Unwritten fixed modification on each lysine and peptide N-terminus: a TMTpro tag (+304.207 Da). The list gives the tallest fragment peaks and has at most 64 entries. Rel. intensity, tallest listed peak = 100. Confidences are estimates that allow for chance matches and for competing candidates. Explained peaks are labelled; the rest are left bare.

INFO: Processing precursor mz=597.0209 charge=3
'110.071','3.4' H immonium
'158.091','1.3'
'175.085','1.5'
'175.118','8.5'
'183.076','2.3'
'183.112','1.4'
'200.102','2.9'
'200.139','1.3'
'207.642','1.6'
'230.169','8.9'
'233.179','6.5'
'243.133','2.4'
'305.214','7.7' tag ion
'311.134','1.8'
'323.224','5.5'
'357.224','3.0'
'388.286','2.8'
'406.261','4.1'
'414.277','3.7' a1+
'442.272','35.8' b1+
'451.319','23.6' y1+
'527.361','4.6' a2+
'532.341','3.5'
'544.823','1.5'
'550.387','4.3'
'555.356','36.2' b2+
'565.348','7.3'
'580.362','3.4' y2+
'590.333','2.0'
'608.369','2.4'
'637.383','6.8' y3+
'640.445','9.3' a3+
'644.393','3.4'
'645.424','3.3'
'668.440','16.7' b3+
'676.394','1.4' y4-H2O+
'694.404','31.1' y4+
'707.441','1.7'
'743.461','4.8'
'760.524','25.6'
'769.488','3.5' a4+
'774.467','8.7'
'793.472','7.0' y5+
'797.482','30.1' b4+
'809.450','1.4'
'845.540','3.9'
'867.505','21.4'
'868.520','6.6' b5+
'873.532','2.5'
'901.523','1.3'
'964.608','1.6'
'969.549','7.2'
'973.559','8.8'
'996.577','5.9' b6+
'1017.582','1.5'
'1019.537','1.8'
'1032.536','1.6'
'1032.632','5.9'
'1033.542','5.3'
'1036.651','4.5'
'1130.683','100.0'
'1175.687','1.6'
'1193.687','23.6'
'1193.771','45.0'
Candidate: HLIEAQVGGEK, 99%
Theoretical neutral mass: 1788.0391 Da; Explained intensity: 39%; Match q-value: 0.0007; From protein: Aconitate hydratase, mitochondrial (Aco2, Q99KI0); Species: Mus musculus; Order not fixed by the main ion series: none

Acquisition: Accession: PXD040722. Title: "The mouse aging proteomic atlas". Sample organism: Mus musculus. Sample details: strain: C57BL/6J; genotype: wild type; mixed in run: ages 6, 15, 24 and 30 months. The protein sample was treated with trypsin for digestion. Instrument of acquisition: Orbitrap Fusion Lumos.